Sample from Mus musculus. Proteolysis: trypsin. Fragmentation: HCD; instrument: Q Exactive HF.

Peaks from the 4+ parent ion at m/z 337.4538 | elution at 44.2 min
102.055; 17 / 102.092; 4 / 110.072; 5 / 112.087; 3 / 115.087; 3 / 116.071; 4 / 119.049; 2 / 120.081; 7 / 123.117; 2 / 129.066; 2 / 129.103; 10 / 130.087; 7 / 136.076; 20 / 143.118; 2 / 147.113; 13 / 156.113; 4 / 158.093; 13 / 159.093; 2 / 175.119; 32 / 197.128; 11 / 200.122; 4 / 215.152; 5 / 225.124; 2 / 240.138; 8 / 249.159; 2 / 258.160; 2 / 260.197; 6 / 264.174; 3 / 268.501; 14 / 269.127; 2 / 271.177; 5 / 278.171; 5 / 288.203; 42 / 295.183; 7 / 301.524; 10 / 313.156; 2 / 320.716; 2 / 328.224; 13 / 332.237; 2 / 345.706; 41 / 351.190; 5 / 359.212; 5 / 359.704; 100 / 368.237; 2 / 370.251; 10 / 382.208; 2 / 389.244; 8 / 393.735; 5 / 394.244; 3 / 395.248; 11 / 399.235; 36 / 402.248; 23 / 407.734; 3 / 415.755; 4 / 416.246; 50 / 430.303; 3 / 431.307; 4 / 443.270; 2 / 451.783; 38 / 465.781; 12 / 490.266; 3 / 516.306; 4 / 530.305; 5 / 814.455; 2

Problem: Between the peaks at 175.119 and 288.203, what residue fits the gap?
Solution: gap=113.084; residue=leucine or isoleucine (L/I); residue mass=113.084

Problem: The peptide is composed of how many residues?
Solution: Number of residues: 10.

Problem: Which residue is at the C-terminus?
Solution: Arginine [R].

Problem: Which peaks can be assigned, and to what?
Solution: 175.119 [y(1)+], 288.203 [y(2)+], 395.248 [y(9)+++], 295.183 [b(4)++], 359.704 [b(5)++], 240.138 [b(5)+++], 416.246 [b(6)++], 465.781 [b(7)++], 530.305 [b(8)++], 158.093 [y(1)-NH3+], 271.177 [y(2)-NH3+], 399.235 [y(3)-H2O+], 200.122 [y(3)-H2O++], 351.190 [b(5)-NH3++], 814.455 [b(6)-NH3+], 407.734 [b(6)-NH3++], 249.159 [a(2)+], 102.055 [E immonium], 112.087 [R-NH3 immonium], 136.076 [Y immonium]

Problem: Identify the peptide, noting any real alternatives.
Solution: YLRRELVELR
Confidence: 99%

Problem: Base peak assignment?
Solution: m/z 359.704 represents b(5)++, namely the first 5 residues (YLRRE), charge 2+.

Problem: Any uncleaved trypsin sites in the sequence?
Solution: The missed-cleavage count is 2, with no cut after R3 and R4.

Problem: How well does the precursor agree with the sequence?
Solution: The deviation from the calculated m/z of 337.4530 is +2.3 ppm.